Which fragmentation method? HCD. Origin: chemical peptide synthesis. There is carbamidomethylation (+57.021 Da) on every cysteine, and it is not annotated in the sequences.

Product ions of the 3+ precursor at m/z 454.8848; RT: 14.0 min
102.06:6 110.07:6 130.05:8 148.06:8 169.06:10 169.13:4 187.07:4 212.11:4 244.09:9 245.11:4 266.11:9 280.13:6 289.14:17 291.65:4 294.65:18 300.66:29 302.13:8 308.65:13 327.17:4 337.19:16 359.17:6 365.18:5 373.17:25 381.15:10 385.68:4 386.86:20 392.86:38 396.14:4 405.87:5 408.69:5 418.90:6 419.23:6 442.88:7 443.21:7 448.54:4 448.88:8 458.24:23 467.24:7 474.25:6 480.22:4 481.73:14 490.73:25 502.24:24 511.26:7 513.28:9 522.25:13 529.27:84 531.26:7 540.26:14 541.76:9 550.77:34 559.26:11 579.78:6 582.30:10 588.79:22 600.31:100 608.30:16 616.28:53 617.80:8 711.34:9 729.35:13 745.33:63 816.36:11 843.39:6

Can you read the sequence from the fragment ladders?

For the precursor at m/z 454.8848 in charge state 3+, the neutral mass is 1361.633 Da.

In the y series, reading runs from the C-terminus and begins at water plus a proton (19.018):
y1 148.06: +129.04 = E
y2 245.11: +97.05 = P
y3 302.13: +57.02 = G
y4 458.24: +156.11 = R
y5 529.27: +71.03 = A
y6 600.31: +71.04 = A
y7 729.35: +129.04 = E
y? 843.39: +114.04 = perhaps N, or G + G
Step from the final y ion to the whole peptide (MH+): 519.25 = unidentified residues

Putting the steps together: (519.25 Da)(114.04 Da)EAARGPE. This is not a full sequence.

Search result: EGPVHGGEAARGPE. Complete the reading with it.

Gap 519.25 -> EGPVH (519.244)
Gap 114.04 -> GG (114.043)
The peptide's calculated mass is 1361.632 Da.

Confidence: 99%
What each peak is:
102.06  a1
110.07  imm H
130.05  y1-H2O
148.06  y1
169.06  b2-H2O
187.07  b2
244.09  GGE internal
245.11  y2
266.11  b3-H2O
280.13  b6-H2O²⁺
289.14  b6²⁺
291.65  y6-H2O²⁺
300.66  y6²⁺
302.13  y3
308.65  b7-H2O²⁺
365.18  y7²⁺
373.17  b8-H2O²⁺
381.15  HGGE internal
392.86  y12³⁺
408.69  b9-H2O²⁺
448.88  prec-H2O³⁺
458.24  y4
481.73  y10-H2O²⁺
490.73  y10²⁺
502.24  b5-H2O
511.26  y5-H2O
522.25  b11-H2O²⁺
529.27  y5
531.26  b11²⁺
540.26  y11²⁺
550.77  b12-H2O²⁺
559.26  b6-H2O
579.78  y12-H2O²⁺
582.30  y6-H2O
588.79  y12²⁺
600.31  y6
608.30  b13²⁺
616.28  b7-H2O
711.34  y7-H2O
729.35  y7
745.33  b8-H2O
816.36  b9-H2O
843.39  y9